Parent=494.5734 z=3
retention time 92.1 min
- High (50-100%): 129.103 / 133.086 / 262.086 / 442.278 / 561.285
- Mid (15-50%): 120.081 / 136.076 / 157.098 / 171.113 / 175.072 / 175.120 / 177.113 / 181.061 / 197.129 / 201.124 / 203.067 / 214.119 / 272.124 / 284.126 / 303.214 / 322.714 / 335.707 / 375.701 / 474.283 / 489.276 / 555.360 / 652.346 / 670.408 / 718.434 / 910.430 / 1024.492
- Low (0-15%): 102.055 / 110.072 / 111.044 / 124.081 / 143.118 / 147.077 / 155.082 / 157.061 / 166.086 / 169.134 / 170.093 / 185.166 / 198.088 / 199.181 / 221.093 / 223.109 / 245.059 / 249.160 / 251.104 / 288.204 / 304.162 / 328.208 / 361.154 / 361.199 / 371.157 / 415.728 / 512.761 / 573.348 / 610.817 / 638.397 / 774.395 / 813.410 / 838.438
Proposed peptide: NM[+15.9949]VPGESVYGEKR (99%)
Molecular formula: C62H100N18O22S
Backbone bonds with an ion: 8 of 12
Taxon: Marchantia polymorpha
Neutral mass: 1480.698 Da
Order not fixed by the main ion series: N1-M2, G5-E6, S7-V8, G10-E11
Peak assignments: 175.120 y1, 303.214 y2, 489.276 y4, 652.346 y5, 838.438 y7, 1024.492 y9, 512.761 y9 2+, 561.285 y10 2+, 610.817 y11 2+, 262.086 b2, 361.154 b3, 198.088 b2-CH4SO, 245.059 b2-NH3, 284.126 internal PGE, 371.157 internal PGES, 102.055 E immonium, 136.076 Y immonium

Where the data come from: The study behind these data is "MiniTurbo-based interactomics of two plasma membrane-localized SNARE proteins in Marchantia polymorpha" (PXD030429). Organism of origin: Marchantia polymorpha. Enzyme: trypsin. Run on Q Exactive, fragmented with HCD.